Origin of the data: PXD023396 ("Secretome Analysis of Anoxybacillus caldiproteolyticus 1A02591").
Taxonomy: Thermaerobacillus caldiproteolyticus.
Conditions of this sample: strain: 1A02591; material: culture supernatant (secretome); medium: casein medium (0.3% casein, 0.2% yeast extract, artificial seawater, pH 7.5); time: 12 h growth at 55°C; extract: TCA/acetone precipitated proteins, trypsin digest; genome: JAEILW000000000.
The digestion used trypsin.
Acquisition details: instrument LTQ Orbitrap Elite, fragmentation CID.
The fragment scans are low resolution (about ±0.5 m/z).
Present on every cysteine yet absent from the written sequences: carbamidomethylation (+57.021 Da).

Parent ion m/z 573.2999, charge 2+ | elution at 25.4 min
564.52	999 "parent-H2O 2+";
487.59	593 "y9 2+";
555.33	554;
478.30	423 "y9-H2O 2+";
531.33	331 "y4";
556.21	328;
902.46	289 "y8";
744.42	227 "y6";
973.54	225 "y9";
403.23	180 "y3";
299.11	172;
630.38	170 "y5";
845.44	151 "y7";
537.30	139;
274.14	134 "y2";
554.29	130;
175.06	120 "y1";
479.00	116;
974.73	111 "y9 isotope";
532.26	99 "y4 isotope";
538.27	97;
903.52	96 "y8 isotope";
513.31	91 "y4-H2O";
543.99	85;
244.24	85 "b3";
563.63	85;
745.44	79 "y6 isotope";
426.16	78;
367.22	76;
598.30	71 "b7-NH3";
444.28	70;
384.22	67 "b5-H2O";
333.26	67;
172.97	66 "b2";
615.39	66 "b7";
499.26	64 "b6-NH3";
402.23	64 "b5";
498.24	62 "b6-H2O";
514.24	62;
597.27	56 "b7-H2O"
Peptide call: TAAGTNVQEVR (99%)
Monoisotopic mass: 1144.5836 Da
Error: +1.4 ppm
Matched intensity: 70%
Protein: Small, acid-soluble spore protein gamma-type (HNR31_003341, A0A7V9Z9L4)
Species: Thermaerobacillus caldiproteolyticus